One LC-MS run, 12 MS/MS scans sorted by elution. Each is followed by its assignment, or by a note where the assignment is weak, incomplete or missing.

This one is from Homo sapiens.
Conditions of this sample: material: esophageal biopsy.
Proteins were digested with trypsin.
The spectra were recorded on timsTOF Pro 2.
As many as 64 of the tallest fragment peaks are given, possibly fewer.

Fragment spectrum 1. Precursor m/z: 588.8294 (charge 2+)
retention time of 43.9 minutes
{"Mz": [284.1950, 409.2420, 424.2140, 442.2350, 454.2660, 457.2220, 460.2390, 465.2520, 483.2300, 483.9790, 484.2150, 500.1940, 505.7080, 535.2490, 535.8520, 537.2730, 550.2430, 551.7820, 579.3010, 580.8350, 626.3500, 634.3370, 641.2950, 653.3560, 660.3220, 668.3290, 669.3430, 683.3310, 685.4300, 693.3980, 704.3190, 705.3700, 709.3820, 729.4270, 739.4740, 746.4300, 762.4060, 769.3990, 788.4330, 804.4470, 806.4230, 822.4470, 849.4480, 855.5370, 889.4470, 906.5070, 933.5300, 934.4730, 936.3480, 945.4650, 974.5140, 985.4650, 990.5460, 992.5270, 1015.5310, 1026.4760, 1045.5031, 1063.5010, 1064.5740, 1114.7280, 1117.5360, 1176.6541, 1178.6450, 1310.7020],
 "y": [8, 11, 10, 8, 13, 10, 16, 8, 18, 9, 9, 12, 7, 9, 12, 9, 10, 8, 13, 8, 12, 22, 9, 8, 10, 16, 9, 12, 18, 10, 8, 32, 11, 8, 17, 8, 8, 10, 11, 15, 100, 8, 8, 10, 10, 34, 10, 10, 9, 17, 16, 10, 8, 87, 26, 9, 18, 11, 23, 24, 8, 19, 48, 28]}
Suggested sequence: ALSVTATVGETK, good
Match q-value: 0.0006 | Stretches of unproven order: A1-L2, S3-V4, T7-K12
Identified fragments: {"y6": 634.34, "y7": 705.37, "y8": 806.42, "y10": 992.53, "y10-H2O": 974.51, "b5-H2O": 454.27, "b7-H2O": 626.35, "p": 1176.65}

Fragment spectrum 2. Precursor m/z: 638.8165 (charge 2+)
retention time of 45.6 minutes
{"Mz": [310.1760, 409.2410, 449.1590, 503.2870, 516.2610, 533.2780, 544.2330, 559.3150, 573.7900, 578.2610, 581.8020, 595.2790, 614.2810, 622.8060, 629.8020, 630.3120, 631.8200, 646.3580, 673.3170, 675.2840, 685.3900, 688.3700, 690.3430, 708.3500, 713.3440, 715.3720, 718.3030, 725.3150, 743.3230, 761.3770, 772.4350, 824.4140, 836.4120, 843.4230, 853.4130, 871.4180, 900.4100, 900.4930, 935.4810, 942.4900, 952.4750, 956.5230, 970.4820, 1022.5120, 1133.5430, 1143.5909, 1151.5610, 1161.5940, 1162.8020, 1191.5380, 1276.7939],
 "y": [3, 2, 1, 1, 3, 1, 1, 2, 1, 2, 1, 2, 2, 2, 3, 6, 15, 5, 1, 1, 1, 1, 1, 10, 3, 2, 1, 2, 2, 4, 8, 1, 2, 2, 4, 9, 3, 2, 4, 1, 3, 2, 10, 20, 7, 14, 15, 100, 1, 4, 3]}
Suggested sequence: DPFRDSPLSSR, good
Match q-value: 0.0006 | Stretches of unproven order: P2-R4, P7-R11
Identified fragments: {"y5": 559.32, "y6": 646.36, "y7": 761.38, "y10": 1161.59, "b4": 516.26, "b6": 718.30, "y10-H2O": 1143.59, "p-H2O++": 629.80, "p-NH3++": 630.31}

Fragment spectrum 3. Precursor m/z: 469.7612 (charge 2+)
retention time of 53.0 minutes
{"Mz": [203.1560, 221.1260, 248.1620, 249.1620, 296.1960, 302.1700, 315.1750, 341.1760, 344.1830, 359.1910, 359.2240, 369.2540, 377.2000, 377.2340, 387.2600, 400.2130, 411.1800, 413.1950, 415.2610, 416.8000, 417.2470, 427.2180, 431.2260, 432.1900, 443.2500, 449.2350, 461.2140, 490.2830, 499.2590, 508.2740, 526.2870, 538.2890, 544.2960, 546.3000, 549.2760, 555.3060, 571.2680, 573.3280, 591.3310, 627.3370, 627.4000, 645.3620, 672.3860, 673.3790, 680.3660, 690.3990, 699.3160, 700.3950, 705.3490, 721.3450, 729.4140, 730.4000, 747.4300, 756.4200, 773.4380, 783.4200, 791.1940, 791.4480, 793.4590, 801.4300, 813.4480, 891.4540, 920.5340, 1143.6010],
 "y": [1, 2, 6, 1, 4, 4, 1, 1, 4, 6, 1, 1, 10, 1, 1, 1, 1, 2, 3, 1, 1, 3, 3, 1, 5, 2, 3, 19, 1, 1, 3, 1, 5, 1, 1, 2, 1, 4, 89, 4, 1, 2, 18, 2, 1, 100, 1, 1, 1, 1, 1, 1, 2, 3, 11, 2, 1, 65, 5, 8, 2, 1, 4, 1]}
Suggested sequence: FTVTLETK, firm
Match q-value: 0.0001 | Stretches of unproven order: T7-K8
Identified fragments: {"y2": 248.16, "y3": 377.20, "y4": 490.28, "y5": 591.33, "y6": 690.40, "y7": 791.45, "b4": 449.24, "y3-H2O": 359.19, "y5-H2O": 573.33, "y6-H2O": 672.39, "y6-NH3": 673.38, "y7-H2O": 773.44, "b4-H2O": 431.23, "a2": 221.13, "TVT internal": 302.17, "VTLE internal": 443.25}

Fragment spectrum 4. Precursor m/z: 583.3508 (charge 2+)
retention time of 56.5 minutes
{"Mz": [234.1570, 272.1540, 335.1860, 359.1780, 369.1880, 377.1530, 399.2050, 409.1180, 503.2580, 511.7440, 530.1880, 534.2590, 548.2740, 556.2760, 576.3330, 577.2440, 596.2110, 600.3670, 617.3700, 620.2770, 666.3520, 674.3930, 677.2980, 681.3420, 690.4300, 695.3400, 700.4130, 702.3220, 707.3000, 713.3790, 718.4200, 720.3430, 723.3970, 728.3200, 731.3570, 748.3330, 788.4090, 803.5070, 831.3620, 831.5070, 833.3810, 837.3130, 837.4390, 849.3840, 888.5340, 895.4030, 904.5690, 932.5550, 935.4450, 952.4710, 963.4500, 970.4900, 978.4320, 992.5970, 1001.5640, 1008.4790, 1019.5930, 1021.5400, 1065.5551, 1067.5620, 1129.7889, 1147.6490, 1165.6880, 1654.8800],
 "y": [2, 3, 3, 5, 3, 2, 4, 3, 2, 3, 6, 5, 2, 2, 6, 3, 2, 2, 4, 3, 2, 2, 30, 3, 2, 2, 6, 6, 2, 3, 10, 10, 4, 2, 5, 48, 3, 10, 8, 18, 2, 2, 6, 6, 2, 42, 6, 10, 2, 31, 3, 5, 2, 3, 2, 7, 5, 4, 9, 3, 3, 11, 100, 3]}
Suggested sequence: RLIFSTITSK, good
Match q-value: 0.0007 | Stretches of unproven order: R1-S5
Identified fragments: {"y3": 335.19, "b5": 617.37, "b6": 718.42, "b7": 831.51, "b8": 932.56, "b9": 1019.59, "b6-H2O": 700.41, "b9-H2O": 1001.56, "a6": 690.43, "a7": 803.51, "p": 1165.69}
Likely interfering peptide: VIDNFTSQLK (2+, m/z 582.82): y5 576.33, y6 723.40, y7 837.44, y8 952.47, y9 1065.56

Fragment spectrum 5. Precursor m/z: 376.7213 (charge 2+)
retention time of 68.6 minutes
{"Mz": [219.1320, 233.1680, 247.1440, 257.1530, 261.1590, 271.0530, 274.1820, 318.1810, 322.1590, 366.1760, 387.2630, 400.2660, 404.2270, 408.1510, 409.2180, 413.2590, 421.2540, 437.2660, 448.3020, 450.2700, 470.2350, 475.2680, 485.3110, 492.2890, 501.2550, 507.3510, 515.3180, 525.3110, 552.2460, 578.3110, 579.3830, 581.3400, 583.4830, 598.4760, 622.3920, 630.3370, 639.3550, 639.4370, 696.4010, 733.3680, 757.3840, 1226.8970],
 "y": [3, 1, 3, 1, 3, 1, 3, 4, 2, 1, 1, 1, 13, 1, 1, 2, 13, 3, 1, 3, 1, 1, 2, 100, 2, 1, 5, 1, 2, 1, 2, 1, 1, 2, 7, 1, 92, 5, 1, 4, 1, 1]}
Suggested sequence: no reliable match

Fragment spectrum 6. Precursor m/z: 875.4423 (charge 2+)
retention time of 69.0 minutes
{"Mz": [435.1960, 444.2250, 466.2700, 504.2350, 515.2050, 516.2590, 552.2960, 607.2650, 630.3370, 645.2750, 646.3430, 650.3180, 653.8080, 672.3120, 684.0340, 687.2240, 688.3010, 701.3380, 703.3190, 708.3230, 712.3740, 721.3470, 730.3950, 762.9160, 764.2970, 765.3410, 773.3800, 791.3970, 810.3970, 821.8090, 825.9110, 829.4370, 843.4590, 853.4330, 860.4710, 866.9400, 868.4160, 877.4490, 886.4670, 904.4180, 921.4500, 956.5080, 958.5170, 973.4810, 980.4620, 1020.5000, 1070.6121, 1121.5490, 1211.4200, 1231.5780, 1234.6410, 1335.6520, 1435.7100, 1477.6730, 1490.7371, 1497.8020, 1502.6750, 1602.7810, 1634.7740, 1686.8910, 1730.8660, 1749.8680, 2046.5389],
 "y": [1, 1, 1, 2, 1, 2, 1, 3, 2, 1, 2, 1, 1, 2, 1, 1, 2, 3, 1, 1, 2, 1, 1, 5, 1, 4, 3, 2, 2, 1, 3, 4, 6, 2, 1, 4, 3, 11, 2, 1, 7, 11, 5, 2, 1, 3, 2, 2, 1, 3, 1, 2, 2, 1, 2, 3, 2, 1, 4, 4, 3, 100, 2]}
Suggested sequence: VPTM[+15.9949]ALTVGVGTVM[+15.9949]DAR, good
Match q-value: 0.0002 | Stretches of unproven order: P2-A5, T12-R17
Identified fragments: {"y6": 708.32, "y7": 765.34, "y9": 921.45, "y10": 1020.50, "y11": 1121.55, "y12": 1234.64, "y16++": 825.91, "b8": 829.44, "b9": 886.47, "y9-NH3": 904.42, "y10-CH4SO": 956.51, "y14-NH3": 1435.71, "b7-H2O": 712.37, "p-NH3++": 866.94, "p": 1749.87}

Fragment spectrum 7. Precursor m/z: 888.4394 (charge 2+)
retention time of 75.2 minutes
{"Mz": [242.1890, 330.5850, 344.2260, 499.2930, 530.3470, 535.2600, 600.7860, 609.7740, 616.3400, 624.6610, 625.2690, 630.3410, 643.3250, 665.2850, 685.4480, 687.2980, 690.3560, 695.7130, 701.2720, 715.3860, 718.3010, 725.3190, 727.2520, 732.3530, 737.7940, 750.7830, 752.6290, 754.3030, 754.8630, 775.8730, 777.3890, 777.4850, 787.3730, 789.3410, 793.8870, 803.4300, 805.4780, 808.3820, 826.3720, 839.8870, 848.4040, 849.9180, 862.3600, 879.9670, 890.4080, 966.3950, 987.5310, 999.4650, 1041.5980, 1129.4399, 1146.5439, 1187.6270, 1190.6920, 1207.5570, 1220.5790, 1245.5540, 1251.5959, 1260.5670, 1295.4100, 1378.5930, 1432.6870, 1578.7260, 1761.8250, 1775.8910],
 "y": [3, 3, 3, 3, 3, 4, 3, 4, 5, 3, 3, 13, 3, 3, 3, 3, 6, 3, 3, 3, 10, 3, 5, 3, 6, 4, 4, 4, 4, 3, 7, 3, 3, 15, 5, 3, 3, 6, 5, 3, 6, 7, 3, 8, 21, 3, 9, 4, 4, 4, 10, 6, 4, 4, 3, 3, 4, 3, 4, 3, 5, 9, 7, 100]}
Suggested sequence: LAQM[+15.9949]EEAPLFPGESIK, good
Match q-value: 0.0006 | Stretches of unproven order: L1-Q3, M4-E5, P8-L9, P11-K16
Identified fragments: {"y6": 630.34, "y9": 987.53, "y11": 1187.63, "y13++": 732.35, "b6": 718.30, "b7": 789.34, "b9": 999.47, "b10": 1146.54, "y14-H2O++": 787.37, "b6-NH3": 701.27}

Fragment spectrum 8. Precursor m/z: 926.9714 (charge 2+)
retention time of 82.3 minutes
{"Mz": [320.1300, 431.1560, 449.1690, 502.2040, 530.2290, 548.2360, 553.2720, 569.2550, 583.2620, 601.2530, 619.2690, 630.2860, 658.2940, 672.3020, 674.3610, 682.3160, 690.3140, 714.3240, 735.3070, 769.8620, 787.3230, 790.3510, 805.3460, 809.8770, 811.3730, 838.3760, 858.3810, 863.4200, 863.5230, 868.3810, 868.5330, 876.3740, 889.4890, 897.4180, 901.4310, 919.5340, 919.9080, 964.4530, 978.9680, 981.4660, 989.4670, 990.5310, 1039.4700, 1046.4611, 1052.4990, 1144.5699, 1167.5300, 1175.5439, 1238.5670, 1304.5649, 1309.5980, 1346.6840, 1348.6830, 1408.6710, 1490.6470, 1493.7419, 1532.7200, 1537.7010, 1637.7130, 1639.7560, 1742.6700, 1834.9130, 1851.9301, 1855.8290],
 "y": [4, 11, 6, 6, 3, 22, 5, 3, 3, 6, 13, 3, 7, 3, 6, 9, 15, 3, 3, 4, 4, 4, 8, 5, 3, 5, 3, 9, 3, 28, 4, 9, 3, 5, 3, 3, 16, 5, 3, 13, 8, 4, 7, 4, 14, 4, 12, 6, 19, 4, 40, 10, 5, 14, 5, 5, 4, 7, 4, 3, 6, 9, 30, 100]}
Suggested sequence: VLM[+15.9949]FPATLTPSTSSQEK, good
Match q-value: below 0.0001 | Stretches of unproven order: V1-M3, P5-L8, P10-K17
Identified fragments: {"y8": 863.42, "y9": 964.45, "y13": 1346.68, "y14": 1493.74, "b8": 889.49, "b9": 990.53}

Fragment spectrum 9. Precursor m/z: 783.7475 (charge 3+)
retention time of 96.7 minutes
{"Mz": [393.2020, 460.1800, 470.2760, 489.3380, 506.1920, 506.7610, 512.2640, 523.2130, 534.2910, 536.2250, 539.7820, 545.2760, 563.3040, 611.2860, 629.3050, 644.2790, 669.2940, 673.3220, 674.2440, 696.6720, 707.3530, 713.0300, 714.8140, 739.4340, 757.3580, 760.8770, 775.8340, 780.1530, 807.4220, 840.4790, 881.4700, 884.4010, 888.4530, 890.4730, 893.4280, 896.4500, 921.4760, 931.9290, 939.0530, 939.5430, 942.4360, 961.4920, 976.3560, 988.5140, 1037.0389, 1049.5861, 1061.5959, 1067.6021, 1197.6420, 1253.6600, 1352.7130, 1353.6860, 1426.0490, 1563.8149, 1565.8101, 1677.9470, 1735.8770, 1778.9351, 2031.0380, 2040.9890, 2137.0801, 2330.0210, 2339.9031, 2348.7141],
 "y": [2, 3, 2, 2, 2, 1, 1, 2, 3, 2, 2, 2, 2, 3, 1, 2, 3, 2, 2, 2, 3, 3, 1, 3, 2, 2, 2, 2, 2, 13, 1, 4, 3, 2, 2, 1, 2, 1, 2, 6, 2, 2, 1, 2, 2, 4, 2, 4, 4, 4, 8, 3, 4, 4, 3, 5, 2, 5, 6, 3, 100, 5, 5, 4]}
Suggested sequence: LVPNM[+15.9949]TPEVVGEQVTSYLTKK, good
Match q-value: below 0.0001 | Stretches of unproven order: L1-V2, P3-M5, T6-V9, G11-E12, S16-Y17, L18-K21
Identified fragments: {"y4": 489.34, "y6": 739.43, "y7": 840.48, "y8": 939.54, "y8++": 470.28, "y9": 1067.60, "y11": 1253.66, "y12": 1352.71, "y16": 1778.94, "y19": 2137.08, "y19+++": 713.03, "y9-H2O": 1049.59, "y14-NH3": 1563.81, "y16-NH3++": 881.47, "PNM[+15.9949]T internal": 460.18}

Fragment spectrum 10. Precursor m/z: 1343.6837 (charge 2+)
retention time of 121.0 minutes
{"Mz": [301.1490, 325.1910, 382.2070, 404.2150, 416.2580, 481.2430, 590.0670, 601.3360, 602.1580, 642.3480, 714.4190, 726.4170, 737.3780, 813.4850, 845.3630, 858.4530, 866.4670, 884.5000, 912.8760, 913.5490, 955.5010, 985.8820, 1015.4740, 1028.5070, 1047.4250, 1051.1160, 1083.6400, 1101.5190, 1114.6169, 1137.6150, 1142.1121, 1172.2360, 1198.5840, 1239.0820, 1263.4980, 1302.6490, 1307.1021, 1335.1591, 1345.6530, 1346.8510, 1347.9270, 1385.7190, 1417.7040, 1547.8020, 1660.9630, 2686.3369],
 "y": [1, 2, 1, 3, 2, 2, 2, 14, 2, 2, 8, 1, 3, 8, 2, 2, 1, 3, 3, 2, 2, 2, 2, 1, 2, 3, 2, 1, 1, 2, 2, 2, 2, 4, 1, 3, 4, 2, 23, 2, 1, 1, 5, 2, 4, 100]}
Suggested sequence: VALTQELEAWQDDM[+15.9949]QVVIGQQLR, good
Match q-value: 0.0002 | Stretches of unproven order: V1-A9, W10-Q11, D12-V16, G19-Q20, Q21-R23
Identified fragments: {"y3": 416.26, "y5": 601.34, "y6": 714.42, "y7": 813.49, "y12": 1417.70, "b9": 955.50, "p-NH3++": 1335.16, "p": 2686.34}

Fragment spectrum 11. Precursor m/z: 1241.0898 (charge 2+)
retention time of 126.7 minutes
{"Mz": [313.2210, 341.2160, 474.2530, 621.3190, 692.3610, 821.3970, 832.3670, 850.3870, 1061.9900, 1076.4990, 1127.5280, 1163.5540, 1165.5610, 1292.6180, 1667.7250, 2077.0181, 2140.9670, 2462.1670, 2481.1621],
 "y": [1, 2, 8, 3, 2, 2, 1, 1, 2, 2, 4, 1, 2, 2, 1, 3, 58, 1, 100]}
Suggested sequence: NLIPFDQM[+15.9949]TIEDLNEAFPETK, good
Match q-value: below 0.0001 | Stretches of unproven order: N1-L2, P4-T9, I10-E11, D12-N14, P18-K21
Identified fragments: {"y4": 474.25, "y5": 621.32, "y6": 692.36, "y7": 821.40, "y10": 1163.55, "y18": 2140.97, "y19++": 1127.53, "b3": 341.22, "b9": 1076.50, "y18-H2O++": 1061.99, "a3": 313.22, "p": 2481.16}

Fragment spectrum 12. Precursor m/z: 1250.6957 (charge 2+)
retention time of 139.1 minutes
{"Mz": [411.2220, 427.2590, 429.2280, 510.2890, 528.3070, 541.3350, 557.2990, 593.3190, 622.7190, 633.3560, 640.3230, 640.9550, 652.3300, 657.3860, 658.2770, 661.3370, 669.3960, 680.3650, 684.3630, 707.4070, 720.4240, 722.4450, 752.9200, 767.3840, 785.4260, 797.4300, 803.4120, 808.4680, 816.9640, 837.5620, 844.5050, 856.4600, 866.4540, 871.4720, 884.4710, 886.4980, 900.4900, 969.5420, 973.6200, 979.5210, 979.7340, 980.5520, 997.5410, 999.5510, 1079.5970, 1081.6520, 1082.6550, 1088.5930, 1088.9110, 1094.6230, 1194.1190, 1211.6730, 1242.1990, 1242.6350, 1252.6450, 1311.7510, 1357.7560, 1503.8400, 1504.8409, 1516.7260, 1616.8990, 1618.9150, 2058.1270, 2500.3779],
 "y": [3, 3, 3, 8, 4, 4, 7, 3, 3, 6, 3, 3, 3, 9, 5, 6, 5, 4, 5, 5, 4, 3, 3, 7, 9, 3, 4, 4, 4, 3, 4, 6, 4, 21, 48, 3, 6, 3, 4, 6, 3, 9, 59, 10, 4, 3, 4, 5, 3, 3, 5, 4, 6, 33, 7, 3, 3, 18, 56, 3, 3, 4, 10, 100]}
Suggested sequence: DLVTVEQVLPPVEPIPLGELSQK, good
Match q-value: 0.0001 | Stretches of unproven order: D1-T4, E6-V8, P11-I15, P16-L17, G18-K23
Identified fragments: {"y6": 661.34, "y8": 871.47, "y14": 1503.84, "y15": 1616.90, "b4": 429.23, "b5": 528.31, "b8": 884.47, "b9": 997.54, "b10": 1094.62, "b4-H2O": 411.22, "b5-H2O": 510.29, "b7-H2O": 767.38, "b8-H2O": 866.45, "b9-H2O": 979.52, "p-NH3++": 1242.20, "p": 2500.38, "PPVEPI internal": 633.36}